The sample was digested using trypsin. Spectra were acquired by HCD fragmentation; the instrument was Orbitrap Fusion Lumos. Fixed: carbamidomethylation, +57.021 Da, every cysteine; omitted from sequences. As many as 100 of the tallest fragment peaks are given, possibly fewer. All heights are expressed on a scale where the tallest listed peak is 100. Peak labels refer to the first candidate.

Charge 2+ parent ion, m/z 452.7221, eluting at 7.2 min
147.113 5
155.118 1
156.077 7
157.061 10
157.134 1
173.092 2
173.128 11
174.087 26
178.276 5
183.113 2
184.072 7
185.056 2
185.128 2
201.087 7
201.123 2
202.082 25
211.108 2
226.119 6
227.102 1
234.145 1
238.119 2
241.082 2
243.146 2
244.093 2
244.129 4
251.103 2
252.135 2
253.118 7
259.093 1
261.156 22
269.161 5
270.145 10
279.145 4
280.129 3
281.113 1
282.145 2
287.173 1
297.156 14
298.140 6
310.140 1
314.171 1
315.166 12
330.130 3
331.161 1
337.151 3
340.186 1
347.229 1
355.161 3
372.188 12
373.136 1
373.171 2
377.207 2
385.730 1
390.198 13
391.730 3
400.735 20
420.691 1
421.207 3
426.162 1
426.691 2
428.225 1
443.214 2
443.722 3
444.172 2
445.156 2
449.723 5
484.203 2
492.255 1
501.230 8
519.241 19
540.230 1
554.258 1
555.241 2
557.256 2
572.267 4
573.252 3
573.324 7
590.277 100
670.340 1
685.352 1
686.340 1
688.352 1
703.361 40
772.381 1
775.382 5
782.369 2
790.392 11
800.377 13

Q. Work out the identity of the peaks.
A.
| m/z | ion |
|---|---|
| 147.11 | y1+ +K |
| 261.16 | y2+ +N |
| 390.20 | y3+ +E |
| 519.24 | y4+ +E |
| 590.28 | y5+ +A |
| 703.36 | y6+ +I |
| 790.39 | y7+ +S |
| 202.08 | b2+ +NS |
| 315.17 | b3+ +I |
| 243.15 | y2-H2O+ |
| 244.13 | y2-NH3+ |
| 372.19 | y3-H2O+ |
| 373.17 | y3-NH3+ |
| 501.23 | y4-H2O+ |
| 572.27 | y5-H2O+ |
| 573.25 | y5-NH3+ |
| 685.35 | y6-H2O+ |
| 686.34 | y6-NH3+ |
| 772.38 | y7-H2O+ |
| 184.07 | b2-H2O+ |
| 185.06 | b2-NH3+ |
| 297.16 | b3-H2O+ |
| 298.14 | b3-NH3+ |
| 174.09 | a2+ |
| 287.17 | a3+ |
| 157.13 | int IA-CO |
| 173.09 | int AE-CO |
| 173.13 | int SI-CO |
| 183.11 | int SI-H2O |
| 185.13 | int IA |
| 201.09 | int AE |
| 201.12 | int SI |
| 241.08 | int EE-H2O |
| 244.09 | int EN |
| 259.09 | int EE |
| 314.17 | int IAE |
| 330.13 | int AEE |
| 373.14 | int EEN |
| 443.21 | int IAEE |
| 444.17 | int AEEN |

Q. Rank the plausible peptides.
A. NSIAEENK (confidence 99%)

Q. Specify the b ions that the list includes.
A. b2 and b3.

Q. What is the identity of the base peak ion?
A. m/z 590.277, ion y5+, the last 5 residues (AEENK), charge 1+.

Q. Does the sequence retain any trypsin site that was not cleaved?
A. Missed sites: 0.